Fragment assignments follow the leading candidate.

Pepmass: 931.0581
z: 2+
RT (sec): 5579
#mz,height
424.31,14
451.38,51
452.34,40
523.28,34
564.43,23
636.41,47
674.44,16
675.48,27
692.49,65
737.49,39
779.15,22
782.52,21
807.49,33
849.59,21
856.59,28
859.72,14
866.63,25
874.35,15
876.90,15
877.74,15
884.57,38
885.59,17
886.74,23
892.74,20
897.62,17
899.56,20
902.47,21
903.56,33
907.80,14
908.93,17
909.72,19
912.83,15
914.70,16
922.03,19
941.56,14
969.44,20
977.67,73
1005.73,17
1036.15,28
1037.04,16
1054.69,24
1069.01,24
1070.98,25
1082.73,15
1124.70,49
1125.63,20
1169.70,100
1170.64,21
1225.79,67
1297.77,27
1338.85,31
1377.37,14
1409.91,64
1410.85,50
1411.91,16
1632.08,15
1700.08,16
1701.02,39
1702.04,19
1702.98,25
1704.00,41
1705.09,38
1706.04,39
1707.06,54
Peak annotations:
451.38  y1 +K[+304.2071]
564.43  y2 +L
692.49  y3 +Q
807.49  y4 +D
977.67  y6 +GL
1124.70  y7 +F
1225.79  y8 +T
1338.85  y9 +L
1409.91  y10 +A
523.28  b2 +[+304.2071]-FA
636.41  b3 +L
737.49  b4 +T
884.57  b5 +F
941.56  b6 +G
1054.69  b7 +L
1169.70  b8 +D
1297.77  b9 +Q
674.44  y3-H2O
675.48  y3-NH3
903.56  y5-NH3
866.63  b5-H2O
424.31  a1
856.59  a5
922.03  p-H2O²⁺
885.59  b5 M+1
1125.63  y7 M+1
1170.64  b8 M+1
Possible sequences:
* [+304.2071]-FALTFGLDQLK[+304.2071], probability 65%
* [+304.2071]-FALTFGLDQIK[+304.2071], probability 35%
Mass alone cannot separate the I and L versions.
Observed mass: 1860.102 Da

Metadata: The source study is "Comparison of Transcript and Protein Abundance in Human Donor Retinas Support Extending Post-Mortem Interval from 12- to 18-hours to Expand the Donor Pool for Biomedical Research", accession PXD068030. This sample is of Homo sapiens origin. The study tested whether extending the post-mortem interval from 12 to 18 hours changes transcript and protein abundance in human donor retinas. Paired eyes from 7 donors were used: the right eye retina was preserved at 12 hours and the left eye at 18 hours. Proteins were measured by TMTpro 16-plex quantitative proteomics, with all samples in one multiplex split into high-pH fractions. The sample: material: retina (macular punch inferior to fovea); mixed in multiplex: post-mortem interval 12 h and 18 h, 7 donors; fraction: high pH fraction 40% acetonitrile. Proteolysis: trypsin. These are CID spectra acquired on Orbitrap Eclipse. Fragment masses are of low resolution, good to about 0.5 m/z.